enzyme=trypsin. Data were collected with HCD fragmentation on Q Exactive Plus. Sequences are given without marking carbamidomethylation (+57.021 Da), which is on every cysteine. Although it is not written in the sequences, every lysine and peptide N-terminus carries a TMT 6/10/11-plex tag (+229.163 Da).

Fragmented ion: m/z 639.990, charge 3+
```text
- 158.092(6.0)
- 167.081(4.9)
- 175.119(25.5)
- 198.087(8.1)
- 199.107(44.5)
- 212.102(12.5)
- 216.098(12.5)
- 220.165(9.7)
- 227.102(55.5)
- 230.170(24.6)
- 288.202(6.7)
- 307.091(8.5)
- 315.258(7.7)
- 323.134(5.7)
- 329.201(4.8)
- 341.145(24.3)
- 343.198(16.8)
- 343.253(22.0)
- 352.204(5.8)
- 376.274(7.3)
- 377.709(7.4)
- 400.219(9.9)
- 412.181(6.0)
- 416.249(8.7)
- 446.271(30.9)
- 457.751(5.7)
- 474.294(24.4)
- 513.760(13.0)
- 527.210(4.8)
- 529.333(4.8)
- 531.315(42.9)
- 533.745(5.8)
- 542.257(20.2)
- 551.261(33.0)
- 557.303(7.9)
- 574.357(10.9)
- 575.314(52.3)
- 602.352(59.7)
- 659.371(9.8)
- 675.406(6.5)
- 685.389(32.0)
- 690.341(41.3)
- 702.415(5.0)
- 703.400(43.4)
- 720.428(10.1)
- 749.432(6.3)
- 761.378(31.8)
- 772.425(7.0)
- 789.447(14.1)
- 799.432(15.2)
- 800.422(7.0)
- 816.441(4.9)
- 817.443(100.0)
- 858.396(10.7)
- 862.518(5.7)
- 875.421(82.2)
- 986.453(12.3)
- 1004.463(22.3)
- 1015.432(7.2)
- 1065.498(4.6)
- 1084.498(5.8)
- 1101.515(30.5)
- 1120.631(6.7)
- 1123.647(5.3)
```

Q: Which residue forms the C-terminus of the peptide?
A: Arginine, i.e. R.

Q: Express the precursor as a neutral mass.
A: M = (m/z − 1.00728) × 3 = 1916.948 Da.

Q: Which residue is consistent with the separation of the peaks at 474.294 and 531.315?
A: gap=57.021; residue=glycine (G); residue mass=57.021

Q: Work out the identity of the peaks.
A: y1 +R (175.12), y2 +I (288.20), y4 +GT (446.27), y5 +E (575.31), y6 +D (690.34), y7 +A (761.38), y8 +N (875.42), y9 +E (1004.46), y10 +P (1101.52), y10++ (551.26), b1 +L (343.25), b2 +M (474.29), b3 +G (531.32), b4 +A (602.35), b5 +T (703.40), b6 +N (817.44), y1-NH3 (158.09), y5-H2O (557.30), y8-NH3 (858.40), y9-H2O (986.45), y10-NH3 (1084.50), y10-H2O++ (542.26), b5-H2O (685.39), b6-H2O (799.43), b6-NH3 (800.42), a1 (315.26), a4 (574.36), a5 (675.41), a6 (789.45), internal TN-H2O (198.09), internal PE-CO (199.11), internal NP (212.10), internal TN (216.10), internal PE (227.10), internal NPE-H2O (323.13), internal NPE (341.15), internal PENA (412.18), internal PENAD (527.21), intact tag (230.17)

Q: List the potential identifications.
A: {"LMGATNPENADEGTIR": "99%"}

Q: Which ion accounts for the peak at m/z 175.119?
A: Ion y1 is the peak at m/z 175.119: the last residue (R), charge 1+.

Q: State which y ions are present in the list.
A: y1, y2, y4, y5, y6, y7, y8, y9 and y10.

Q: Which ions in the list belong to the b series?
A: b1, b2, b3, b4, b5 and b6.